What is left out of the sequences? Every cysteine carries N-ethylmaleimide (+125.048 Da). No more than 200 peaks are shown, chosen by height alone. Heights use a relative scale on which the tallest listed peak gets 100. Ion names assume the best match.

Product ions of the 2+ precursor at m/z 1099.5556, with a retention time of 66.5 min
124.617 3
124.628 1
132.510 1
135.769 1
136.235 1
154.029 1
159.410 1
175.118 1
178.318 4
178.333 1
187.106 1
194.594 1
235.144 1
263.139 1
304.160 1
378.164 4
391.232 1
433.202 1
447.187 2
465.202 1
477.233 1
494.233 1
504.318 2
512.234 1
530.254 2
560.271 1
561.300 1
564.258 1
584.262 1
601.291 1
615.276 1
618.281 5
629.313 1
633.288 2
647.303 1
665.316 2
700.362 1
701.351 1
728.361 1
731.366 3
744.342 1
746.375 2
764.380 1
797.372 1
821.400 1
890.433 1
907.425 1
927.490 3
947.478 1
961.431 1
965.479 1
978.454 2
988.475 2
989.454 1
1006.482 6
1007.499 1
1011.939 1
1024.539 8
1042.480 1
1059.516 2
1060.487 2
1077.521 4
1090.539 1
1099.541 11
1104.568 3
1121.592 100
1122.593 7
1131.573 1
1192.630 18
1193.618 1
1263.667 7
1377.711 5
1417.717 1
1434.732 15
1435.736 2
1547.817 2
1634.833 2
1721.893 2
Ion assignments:
175.118	y1 +R
304.160	y2 +E
433.202	y3 +E
618.281	y5 +GQ
731.366	y6 +L
927.490	y8 +PV
1024.539	y9 +P
1121.592	y10 +P
561.300	y10^2
1192.630	y11 +A
1263.667	y12 +A
1377.711	y13 +N
1434.732	y14 +G
1547.817	y15 +L
1634.833	y16 +S
1721.893	y17 +S
263.139	b2 +VY
378.164	b3 +D
477.233	b4 +V
564.258	b5 +S
764.380	b7 +SL
821.400	b8 +G
1006.482	b10 +NA
1077.521	b11 +A
1104.568	y10-NH3
1417.717	y14-NH3
633.288	b6-H2O
746.375	b7-H2O
988.475	b10-H2O
989.454	b10-NH3
1059.516	b11-H2O
1060.487	b11-NH3
235.144	a2
1090.539	p-H2O^2
187.106	int(VS)
391.232	int(PPPV)
504.318	int(PPPVL)
1122.593	y10 M+1
1435.736	y14 M+1
Top hit: VYDVSSLGNAAPPPVLGQEER
Confidence: high
Mods: none
Elemental formula: C96H152N26O33
Precursor mass error: -2.2 ppm
Cleavages seen: 17 of 20
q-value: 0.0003
Residues the ladder does not order: V1-Y2, P14-V15, G17-Q18

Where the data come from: The study covers Yarrowia lipolytica and Rhodotorula toruloides. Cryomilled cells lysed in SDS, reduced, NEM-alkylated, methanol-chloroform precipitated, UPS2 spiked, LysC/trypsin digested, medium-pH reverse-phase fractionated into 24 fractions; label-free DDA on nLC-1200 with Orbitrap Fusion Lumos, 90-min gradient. Recorded for this sample: strain: IFO0880; material: cells; method: label-free data-dependent acquisition, Orbitrap Fusion Lumos. Digested with trypsin. Fragmented by HCD.